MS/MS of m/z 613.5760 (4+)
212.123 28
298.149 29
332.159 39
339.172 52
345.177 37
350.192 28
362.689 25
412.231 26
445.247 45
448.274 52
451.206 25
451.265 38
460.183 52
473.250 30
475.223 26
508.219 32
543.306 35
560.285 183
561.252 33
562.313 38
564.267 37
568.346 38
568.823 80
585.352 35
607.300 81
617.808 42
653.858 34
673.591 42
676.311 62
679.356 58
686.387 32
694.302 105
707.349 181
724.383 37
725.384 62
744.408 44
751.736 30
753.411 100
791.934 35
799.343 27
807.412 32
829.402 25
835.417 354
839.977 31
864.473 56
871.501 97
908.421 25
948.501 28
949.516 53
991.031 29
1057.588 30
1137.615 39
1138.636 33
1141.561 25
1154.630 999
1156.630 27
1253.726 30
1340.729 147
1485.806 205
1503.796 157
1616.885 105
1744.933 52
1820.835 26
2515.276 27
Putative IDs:
#1 KALC(cam)SFQIYSVPWKGTHSLTK (confidence 0.99)
Mods: carbamidomethylation on C4 | Elemental formula: C113H175N29O30S | Error: -1.3 ppm | Explained intensity: 66% | Cleavages seen: 11 of 20 | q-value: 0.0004 | Protein match: Cystatin-C (Cst3, P21460) | Position in protein: 114-134 | Organism: Mus musculus | Residues the ladder does not order: K1-C4, S10-V11, K14-G15, T16-H17, S18-K21
Assigned peaks: 1154.630 y10, 835.417 b7, 1485.806 y13-H2O, 560.285 b5, 707.349 b6, 1503.796 y13, 1340.729 y12, 1616.885 y14, 871.501 y8, 568.823 y10-H2O^2, 725.384 y7-H2O, 679.356 a6, 864.473 y15-NH3^2, 1744.933 y15, 448.274 y4, 1137.615 y10-NH3, 345.177 b6-H2O^2, 508.219 int. LC(cam)SF, 686.387 y6, 807.412 a7, 473.250 b4, 1057.588 y9, 948.501 b8

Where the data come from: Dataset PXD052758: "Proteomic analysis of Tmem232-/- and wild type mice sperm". Organism(s): Mus musculus. Recorded for this sample: material: sperm from caudal epididymis; time: 8 weeks old; multiplexed genotypes: Tmem232 knockout and wild type. The proteins had been digested by trypsin. Analysis was carried out on timsTOF Pro. Charge deconvolution was applied to those fragments whose charge was readable.